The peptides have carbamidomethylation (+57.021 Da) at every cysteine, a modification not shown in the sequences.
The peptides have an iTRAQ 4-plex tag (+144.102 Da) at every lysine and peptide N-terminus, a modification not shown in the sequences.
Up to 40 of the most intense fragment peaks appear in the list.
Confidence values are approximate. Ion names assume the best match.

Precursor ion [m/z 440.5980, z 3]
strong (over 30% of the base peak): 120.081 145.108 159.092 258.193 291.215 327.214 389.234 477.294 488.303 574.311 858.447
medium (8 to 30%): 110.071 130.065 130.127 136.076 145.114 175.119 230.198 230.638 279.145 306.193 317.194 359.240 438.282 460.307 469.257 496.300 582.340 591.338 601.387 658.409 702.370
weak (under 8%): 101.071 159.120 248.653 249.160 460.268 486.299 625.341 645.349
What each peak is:
291.215,y1 +K
477.294,y2 +W
591.338,y3 +N
258.193,b1 +I
389.234,b2 +M
488.303,b3 +V
601.387,b4 +L
658.409,b5 +G
460.268,y2-NH3
230.638,y2-NH3++
574.311,y3-NH3
645.349,y4-NH3
702.370,y5-NH3
230.198,a1
460.307,a3
159.092,imm W
145.108,cleaved tag
Peptide: IMVLGANWK
ID confidence: 0.99
Mods: only the fixed ones
Theoretical neutral mass: 1318.7675 Da
Bonds covered: 8 of 8
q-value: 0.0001
Protein match: SEC14-like protein 2 (Sec14l2, Q99J08)
Protein positions: 217-225
Neutral mass: 1318.772 Da
Order not shown by the fragments: none

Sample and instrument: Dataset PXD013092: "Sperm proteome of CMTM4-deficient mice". Species of origin: Mus musculus. The sample: material: sperm; itraq mix: Cmtm4 knockout and wild type. For digestion, trypsin was used. Instrument used: Q Exactive.